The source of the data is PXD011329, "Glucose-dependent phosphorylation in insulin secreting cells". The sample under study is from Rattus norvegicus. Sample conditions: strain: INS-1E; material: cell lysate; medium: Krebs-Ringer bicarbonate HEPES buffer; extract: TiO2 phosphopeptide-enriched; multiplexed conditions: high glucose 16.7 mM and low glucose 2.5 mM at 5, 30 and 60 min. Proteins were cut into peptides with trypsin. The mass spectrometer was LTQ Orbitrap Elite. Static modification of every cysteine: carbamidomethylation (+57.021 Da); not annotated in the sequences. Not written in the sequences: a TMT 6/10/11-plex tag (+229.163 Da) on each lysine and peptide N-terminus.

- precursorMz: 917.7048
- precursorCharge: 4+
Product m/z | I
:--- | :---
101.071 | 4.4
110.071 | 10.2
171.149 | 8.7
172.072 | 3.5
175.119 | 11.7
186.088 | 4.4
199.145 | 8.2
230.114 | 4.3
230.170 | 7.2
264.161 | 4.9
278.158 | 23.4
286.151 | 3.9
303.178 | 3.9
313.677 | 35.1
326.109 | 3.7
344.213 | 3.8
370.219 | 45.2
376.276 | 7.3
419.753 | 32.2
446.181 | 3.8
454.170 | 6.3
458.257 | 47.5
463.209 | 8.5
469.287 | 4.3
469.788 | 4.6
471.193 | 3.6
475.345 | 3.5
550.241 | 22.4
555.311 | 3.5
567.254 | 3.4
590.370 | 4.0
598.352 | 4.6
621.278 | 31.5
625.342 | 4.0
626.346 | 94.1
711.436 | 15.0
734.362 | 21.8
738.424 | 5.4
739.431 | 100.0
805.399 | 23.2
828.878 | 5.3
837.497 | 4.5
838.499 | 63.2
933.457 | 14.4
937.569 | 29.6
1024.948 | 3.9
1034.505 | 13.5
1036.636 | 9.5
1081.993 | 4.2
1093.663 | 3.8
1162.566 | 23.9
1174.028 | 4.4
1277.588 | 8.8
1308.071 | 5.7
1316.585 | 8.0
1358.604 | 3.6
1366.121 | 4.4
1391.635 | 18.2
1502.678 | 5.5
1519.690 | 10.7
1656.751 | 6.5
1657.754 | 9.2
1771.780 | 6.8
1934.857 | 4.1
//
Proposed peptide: NNPAIVVVGNNGQINYDHQNDGATQALASCQR, almost certain
Modifications: only the fixed ones; Molecular formula: C149[13C]4H244N49[15N]O53S; Monoisotopic mass: 3666.7760 Da; Error: +3.8 ppm; Protein: Protein ERGIC-53 (Lman1, Q62902); Taxon: Rattus norvegicus
Assigned peaks:
b5+: 739.431
b4+: 626.346
b6+: 838.499
b2+: 458.257
y5+: 621.278
b7+: 937.569
y11+: 1162.566
y7+: 805.399
y4+: 550.241
y6+: 734.362
y13+: 1391.635
a5+: 711.436
y8+: 933.457
y9+: 1034.505
y1+: 175.119
y14+: 1519.690
imm H: 110.071
b8+: 1036.636
y15+ 13C: 1657.754
y12+: 1277.588
internal VV-CO: 171.149
y3+: 463.209
internal VV: 199.145
y24++: 1316.585
whole tag: 230.170
y16+: 1771.780
y15+: 1656.751
y24-NH3++: 1308.071
y14-NH3+: 1502.678
y15++: 828.878
a4+: 598.352
internal GQ: 186.088
imm Q: 101.071
y25++: 1366.121
y21++: 1174.028
internal TQ: 230.114
y17+: 1934.857
y18++: 1024.948
y2+: 303.178
y2-NH3+: 286.151
b1+: 344.213
b9+: 1093.663
y3-NH3+: 446.181
internal GN: 172.072
b3+: 555.311